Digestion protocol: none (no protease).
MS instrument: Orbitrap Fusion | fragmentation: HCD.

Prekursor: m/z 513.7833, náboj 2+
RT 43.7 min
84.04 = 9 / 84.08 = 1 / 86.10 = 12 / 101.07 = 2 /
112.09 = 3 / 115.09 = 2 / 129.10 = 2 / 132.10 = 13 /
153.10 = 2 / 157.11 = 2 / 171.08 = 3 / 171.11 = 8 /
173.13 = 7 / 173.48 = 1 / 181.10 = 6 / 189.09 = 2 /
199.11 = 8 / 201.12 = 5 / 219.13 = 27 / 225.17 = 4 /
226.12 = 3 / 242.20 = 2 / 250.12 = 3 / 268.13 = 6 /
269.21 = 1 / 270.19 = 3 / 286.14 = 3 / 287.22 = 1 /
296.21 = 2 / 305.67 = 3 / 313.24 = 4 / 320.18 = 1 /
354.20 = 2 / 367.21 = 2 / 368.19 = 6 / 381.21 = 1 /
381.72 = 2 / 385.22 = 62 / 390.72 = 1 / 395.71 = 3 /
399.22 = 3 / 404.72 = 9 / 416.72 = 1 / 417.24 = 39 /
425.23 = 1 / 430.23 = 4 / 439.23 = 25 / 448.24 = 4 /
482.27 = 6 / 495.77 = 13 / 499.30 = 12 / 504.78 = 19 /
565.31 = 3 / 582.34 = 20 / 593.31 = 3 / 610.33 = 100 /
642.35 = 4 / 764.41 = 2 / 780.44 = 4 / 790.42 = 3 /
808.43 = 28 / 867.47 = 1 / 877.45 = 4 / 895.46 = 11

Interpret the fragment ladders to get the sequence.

Converting the precursor at m/z 513.7833 (2+) to neutral mass gives 1025.552 Da.

y series, read from the C-terminus, starting from water plus a proton (19.018):
y1 132.10: +113.08 = L/I
y2 219.13: +87.03 = S
y3 320.18: +101.05 = T
y4 417.24: +97.06 = P
y6 642.35: +225.11 = tentatively P + Q, order unknown
Remainder from the last y ion to MH+: 384.21 = residues not identified by this step

b series, N-terminal residue first, counted from a proton (1.007):
b2 270.19: +269.18 = tentatively L/I + R, order unknown
b3 385.22: +115.03 = D
b4 482.27: +97.05 = P
b5 610.33: +128.06 = Q
b7 808.43: +198.10 = tentatively P + T, order unknown
b8 895.46: +87.03 = S
Subtract the last b ion from the whole peptide (MH+, less water): 113.09 = L/I

From these steps alone: [269.18 Da]DPQPTSL. Leu and Ile weigh the same, so both are written L.

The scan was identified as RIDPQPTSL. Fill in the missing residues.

RI accounts for the 269.18 gap (calc. 269.185).
Calculated mass 1025.551 Da; observed 1025.552 Da.

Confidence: near certain
Fragment assignments: 84.04 = imm Q-NH3; 86.10 = imm L/I; 101.07 = imm Q; 112.09 = imm R-NH3; 132.10 = y1; 171.08 = int TS-H2O; 171.11 = int PT-CO; 181.10 = int PT-H2O; 189.09 = int TS; 199.11 = int PT; 201.12 = y2-H2O; 219.13 = y2; 226.12 = int PQ; 242.20 = a2; 268.13 = int PTS-H2O; 270.19 = b2; 286.14 = int PTS; 305.67 = b5²⁺; 320.18 = y3; 354.20 = b6²⁺; 367.21 = b3-H2O; 368.19 = b3-NH3; 385.22 = b3; 395.71 = b7-H2O²⁺; 399.22 = y4-H2O; 404.72 = b7²⁺; 417.24 = y4; 439.23 = b8-H2O²⁺; 448.24 = b8²⁺; 482.27 = b4; 504.78 = p-H2O²⁺; 582.34 = a5; 593.31 = b5-NH3; 610.33 = b5; 642.35 = y6; 780.44 = a7; 790.42 = b7-H2O; 808.43 = b7; 867.47 = a8; 877.45 = b8-H2O; 895.46 = b8